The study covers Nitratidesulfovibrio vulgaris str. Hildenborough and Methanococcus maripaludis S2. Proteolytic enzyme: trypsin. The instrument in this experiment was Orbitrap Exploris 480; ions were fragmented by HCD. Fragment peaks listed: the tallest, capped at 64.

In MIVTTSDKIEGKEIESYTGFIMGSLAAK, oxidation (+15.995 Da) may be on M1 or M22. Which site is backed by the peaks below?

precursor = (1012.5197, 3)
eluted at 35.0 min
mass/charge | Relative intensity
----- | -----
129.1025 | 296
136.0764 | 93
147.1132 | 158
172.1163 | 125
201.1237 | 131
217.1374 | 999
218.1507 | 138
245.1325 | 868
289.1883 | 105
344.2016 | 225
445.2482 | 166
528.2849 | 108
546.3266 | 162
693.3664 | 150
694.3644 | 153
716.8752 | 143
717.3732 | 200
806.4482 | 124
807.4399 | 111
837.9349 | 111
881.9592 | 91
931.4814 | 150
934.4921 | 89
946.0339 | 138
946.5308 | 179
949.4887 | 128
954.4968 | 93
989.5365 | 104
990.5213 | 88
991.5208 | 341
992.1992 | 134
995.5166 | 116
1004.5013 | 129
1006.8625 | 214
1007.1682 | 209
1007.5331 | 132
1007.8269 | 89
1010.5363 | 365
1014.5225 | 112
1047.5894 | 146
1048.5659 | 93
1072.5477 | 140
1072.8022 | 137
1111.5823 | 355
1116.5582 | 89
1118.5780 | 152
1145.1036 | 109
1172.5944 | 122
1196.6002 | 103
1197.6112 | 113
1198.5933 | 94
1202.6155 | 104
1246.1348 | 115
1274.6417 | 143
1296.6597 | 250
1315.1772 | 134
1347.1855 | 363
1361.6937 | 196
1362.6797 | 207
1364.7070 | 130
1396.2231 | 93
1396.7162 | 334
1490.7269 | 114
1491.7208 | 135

MIVTTSDKIEGKEIESYTGFIM[Oxidation]GSLAAK, with M22 as the site. A fit to b(2) at 245.1325, y(10) at 1010.5363 and y(11) at 1111.5823 is obtained with M22 and not with M1.

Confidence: 0.99
Annotated peaks: 129.10 (y(1)-H2O), 136.08 (Imm-Y), 147.11 (y(1)), 201.12 (y(2)-NH3), 217.14 (a(2)), 218.15 (y(2)), 245.13 (b(2)), 289.19 (y(3)), 344.20 (b(3)), 445.25 (b(4)), 528.28 (b(5)-H2O), 546.33 (y(6)), 693.37 (y(7)), 716.88 (b(13)^2+), 717.37 (b(13)^2+ isotope), 806.45 (y(8)), 837.93 (b(15)^2+), 989.54 (b(9)), 1004.50 (b(18)-H2O^2+), 1010.54 (y(10)), 1047.59 (y(11)-CH4SO), 1111.58 (y(11)), 1118.58 (b(10)), 1274.64 (y(12)), 1361.69 (y(13)), 1396.22 (y(26)^2+), 1490.73 (y(14)), 1491.72 (y(14) isotope)